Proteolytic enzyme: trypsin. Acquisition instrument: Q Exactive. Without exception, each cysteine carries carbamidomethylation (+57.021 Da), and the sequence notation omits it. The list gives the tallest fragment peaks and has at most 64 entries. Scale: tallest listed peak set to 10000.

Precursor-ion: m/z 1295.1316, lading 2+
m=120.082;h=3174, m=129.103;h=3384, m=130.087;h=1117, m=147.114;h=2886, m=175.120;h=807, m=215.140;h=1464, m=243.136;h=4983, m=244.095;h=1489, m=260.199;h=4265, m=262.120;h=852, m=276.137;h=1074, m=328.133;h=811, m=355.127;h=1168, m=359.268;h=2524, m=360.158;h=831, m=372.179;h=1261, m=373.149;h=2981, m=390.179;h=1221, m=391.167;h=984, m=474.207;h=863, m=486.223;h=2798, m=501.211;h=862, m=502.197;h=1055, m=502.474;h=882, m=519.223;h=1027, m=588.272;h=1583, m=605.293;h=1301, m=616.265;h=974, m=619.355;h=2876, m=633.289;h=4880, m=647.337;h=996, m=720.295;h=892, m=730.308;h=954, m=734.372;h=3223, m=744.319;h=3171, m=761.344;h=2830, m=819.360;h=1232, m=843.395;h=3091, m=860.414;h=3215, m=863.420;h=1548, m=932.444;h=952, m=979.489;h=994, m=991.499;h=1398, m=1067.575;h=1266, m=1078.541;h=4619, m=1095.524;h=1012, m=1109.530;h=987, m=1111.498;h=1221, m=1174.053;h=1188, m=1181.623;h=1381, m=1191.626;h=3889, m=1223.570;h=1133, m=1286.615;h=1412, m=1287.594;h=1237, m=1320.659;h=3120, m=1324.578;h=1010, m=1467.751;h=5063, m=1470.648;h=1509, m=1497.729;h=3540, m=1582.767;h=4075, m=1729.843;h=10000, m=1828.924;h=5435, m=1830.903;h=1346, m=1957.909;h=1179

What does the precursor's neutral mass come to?
2588.249 Da, from (m/z − 1.00728) × 2.

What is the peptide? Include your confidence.
LEENFQVFDFELSKEDMEVIK (secure, 99%)

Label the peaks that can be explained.
120.082 = immonium F, 129.103 = y1-H2O, 130.087 = y1-NH3, 147.114 = y1, 215.140 = a2, 243.136 = b2, 244.095 = internal EN, 260.199 = y2, 262.120 = internal NF, 276.137 = internal FQ, 359.268 = y3, 360.158 = internal MEV, 372.179 = b3, 390.179 = internal NFQ, 486.223 = b4, 519.223 = internal ENFQ, 605.293 = a5, 616.265 = b5-NH3, 619.355 = y5, 633.289 = b5, 734.372 = y6, 744.319 = b6-NH3, 761.344 = b6, 843.395 = b7-NH3, 860.414 = b7, 863.420 = y7, 991.499 = y8, 1078.541 = y9, 1109.530 = y18^2, 1174.053 = y19^2, 1191.626 = y10, 1286.615 = precursor-NH3^2, 1320.659 = y11, 1467.751 = y12, 1582.767 = y13, 1729.843 = y14, 1828.924 = y15

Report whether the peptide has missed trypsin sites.
The peptide has 1, after K14.

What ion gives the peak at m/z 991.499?
m/z 991.499 = y8; the last 8 residues (KEDMEVIK), charge 1+.

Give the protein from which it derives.
Putative NADPH dependent mannose 6-phosphate reductase (Q8LBG6), residues 268 to 288; the same sequence is also encoded elsewhere (other genes: 1).

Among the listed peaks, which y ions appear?
y1, y2, y3, y5, y6, y7, y8, y9, y10, y11, y12, y13, y14, y15, y18 and y19.